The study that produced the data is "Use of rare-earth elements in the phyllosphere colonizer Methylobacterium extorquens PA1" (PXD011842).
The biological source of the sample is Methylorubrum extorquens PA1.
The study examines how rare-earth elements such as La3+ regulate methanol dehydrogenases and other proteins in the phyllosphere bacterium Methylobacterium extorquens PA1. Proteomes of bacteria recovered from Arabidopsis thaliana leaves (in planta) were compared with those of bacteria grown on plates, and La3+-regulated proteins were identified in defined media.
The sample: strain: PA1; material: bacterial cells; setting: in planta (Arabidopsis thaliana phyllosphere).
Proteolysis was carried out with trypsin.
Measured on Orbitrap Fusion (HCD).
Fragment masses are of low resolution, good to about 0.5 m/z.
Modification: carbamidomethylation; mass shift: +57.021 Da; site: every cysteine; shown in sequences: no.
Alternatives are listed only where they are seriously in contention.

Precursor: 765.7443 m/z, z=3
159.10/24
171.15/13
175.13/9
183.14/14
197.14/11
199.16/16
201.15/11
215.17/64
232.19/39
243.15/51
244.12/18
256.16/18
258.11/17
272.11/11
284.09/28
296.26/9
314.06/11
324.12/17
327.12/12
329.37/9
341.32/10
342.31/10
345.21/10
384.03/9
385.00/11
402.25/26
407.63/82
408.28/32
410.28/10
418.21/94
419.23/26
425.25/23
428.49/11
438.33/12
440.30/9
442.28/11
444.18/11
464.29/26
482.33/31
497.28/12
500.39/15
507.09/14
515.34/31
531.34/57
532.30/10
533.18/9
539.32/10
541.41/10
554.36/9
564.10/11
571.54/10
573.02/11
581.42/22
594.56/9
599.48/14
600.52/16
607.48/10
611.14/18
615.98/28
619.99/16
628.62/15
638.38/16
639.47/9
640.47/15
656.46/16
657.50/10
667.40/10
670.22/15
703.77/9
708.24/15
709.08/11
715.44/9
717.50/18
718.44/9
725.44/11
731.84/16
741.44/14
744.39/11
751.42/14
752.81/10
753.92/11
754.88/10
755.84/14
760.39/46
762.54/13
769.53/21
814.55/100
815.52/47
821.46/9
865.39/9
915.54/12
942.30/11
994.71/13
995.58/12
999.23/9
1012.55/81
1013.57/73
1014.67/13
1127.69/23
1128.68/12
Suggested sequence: EIVTGVGILGTQDPTPWIWGR (very strong, 99%)
Mass error: +2.2 ppm
Intensity explained: 43%
Bond coverage: 16 of 20
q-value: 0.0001
Observed mass: 2294.211 Da
Residues the ladder does not order: E1-I2, T4-G5, L9-T11
Peak identities: imm W (159.10); y1 (175.13); a2 (215.17); y2 (232.19); b2 (243.15); b3 (342.31); y3 (418.21); y3 13C (419.23); b4-H2O (425.25); b5-H2O (482.33); b5 (500.39); y4 (531.34); y4 13C (532.30); b6-H2O (581.42); b6 (599.48); y10^2+ (628.62); b7-H2O (638.38); b7 (656.46); y5 (717.50); y5 13C (718.44); b8 (769.53); y6 (814.55); y6 13C (815.52); y7 (915.54); y8 (1012.55); y9 (1127.69); y9 13C (1128.68)